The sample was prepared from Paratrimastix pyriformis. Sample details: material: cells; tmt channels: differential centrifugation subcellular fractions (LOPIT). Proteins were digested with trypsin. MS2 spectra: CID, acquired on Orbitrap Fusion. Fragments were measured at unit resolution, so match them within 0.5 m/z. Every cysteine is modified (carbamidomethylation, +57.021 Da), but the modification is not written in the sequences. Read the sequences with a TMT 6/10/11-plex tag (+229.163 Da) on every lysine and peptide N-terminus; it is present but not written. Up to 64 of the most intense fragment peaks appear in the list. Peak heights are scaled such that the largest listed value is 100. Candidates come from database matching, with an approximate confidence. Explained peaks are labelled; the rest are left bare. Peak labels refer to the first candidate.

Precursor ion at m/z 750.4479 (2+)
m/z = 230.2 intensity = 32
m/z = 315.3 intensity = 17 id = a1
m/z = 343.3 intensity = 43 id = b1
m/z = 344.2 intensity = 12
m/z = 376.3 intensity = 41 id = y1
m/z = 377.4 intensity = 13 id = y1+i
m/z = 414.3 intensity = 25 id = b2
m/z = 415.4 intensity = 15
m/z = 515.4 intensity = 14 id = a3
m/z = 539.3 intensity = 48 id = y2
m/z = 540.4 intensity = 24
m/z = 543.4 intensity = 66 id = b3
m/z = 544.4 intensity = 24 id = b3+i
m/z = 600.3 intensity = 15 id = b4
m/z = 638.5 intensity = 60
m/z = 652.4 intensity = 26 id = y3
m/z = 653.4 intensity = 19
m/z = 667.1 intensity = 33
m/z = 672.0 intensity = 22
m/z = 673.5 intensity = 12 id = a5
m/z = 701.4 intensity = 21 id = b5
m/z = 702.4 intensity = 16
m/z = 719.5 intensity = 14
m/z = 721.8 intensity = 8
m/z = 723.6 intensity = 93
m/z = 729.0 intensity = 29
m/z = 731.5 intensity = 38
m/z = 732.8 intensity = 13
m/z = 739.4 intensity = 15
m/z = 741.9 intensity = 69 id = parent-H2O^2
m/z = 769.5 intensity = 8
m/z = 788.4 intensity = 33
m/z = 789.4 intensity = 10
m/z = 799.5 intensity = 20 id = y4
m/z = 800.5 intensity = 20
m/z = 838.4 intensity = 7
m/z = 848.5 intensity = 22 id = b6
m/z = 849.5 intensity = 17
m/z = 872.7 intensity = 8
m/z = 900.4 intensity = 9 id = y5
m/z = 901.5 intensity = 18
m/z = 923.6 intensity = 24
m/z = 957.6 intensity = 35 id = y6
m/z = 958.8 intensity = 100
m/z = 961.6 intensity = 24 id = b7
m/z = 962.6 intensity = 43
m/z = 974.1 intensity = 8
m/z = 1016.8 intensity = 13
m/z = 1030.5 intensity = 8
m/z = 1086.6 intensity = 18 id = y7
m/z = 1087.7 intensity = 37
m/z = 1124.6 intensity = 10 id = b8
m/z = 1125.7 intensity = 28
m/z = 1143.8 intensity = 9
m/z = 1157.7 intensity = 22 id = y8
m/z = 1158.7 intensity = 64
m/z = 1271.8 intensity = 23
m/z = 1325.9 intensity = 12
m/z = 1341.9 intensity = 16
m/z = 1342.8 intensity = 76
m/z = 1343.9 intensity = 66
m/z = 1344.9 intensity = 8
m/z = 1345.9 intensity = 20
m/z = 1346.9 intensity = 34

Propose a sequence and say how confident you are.
LAEGTFLYK, probability 0.99

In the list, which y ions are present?
y1, y2, y3, y4, y5, y6, y7 and y8.

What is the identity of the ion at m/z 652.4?
Peak at m/z 652.4, assigned y3: the last 3 residues (LYK), charge 1+.

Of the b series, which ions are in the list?
b1, b2, b3, b4, b5, b6, b7 and b8.